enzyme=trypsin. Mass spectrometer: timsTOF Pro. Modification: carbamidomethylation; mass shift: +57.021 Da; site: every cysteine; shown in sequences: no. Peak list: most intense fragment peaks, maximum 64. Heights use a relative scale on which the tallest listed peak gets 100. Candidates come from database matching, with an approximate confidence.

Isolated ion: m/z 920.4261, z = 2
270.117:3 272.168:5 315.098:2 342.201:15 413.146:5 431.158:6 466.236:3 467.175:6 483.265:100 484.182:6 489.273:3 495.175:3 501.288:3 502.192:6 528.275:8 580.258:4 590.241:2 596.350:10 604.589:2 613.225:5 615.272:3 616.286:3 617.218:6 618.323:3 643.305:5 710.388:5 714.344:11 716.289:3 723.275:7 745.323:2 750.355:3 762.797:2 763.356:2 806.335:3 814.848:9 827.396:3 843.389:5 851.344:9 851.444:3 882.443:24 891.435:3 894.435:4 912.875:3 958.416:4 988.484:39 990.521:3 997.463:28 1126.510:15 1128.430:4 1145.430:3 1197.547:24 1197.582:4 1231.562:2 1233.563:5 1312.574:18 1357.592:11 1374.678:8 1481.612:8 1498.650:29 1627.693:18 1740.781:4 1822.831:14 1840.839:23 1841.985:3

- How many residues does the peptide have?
  Length: 16 residues.

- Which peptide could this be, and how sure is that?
  1. VIEWDAEDGDNIPNPR [0.99]

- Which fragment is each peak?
  y2 +PR at 272.168, y4 +PN at 483.265, y5 +I at 596.350, y6 +N at 710.388, y8 +GD at 882.443, y9 +D at 997.463, y10 +E at 1126.510, y11 +A at 1197.547, y12 +D at 1312.574, y13 +W at 1498.650, y14 +E at 1627.693, y15 +I at 1740.781, b3 +VIE at 342.201, b4 +W at 528.275, b5 +D at 643.305, b6 +A at 714.344, b7 +E at 843.389, b8 +D at 958.416, b12 at 1357.592, y4-NH3 at 466.236, y13-NH3 at 1481.612, internal EWD-H2O at 413.146, internal EWD at 431.158, internal EWDA at 502.192

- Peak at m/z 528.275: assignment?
  Assignment for m/z 528.275: b4, i.e. the first 4 residues (VIEW), charge 1+.

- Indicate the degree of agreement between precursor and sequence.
  Referenced to the computed m/z of 920.4290, the error is -3.2 ppm.